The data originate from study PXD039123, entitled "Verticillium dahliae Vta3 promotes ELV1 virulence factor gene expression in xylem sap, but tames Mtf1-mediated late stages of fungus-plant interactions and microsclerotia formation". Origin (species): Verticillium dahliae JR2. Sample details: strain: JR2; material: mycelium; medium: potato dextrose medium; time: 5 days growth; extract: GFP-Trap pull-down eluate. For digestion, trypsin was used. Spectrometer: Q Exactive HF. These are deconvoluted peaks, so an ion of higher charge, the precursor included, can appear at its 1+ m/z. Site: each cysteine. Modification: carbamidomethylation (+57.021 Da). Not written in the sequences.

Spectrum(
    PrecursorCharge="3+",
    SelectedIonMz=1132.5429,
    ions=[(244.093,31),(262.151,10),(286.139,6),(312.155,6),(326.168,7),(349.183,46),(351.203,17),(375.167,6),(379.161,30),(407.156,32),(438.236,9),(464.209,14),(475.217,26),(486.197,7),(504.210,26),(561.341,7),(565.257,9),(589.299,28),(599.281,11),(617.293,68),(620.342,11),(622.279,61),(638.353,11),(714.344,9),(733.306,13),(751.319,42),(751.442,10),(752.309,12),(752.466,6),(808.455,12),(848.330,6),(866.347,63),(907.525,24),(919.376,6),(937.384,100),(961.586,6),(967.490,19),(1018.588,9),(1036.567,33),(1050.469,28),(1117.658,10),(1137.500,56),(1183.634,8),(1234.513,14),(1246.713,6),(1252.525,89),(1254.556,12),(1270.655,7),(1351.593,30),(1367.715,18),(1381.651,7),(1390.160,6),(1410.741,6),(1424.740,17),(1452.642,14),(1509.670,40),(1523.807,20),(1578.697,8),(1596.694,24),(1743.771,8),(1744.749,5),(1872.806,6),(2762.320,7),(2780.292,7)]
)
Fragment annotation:
y2 262.151
y3 349.183
y4 464.209
y5 565.257
y6 622.279
y7 751.319
y8 866.347
y9 937.384
y10 1050.469
y11 1137.500
y12 1252.525
y13 1351.593
y14 1452.642
y15 1509.670
y16 1596.694
y17 1743.771
y18 1872.806
y28(2+) 1390.160
b3 244.093
b4 407.156
b5 504.210
b6 617.293
b7 714.344
b10 967.490
b14 1367.715
b15 1424.740
b16 1523.807
y7-18 733.306
y8-18 848.330
y9-18 919.376
y12-18 1234.513
y16-18 1578.697
y28-17 2762.320
y28-17(2+) 1381.651
b5-18 486.197
b6-18 599.281
a4 379.161
a6 589.299
int. GVE 286.139
int. PPGV 351.203
int. PPGVS 438.236
int. PLPPGV 561.341
Suggested sequence: N(+0.98)GAYPLPPGVSSILGVEFSGTVDSLADEGTDSSR (secure, 98%)
Theoretical neutral mass: 3394.6052 Da
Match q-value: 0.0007
Protein match: Enoyl reductase (ER) domain-containing protein (VDGE_08652, A0A444S214)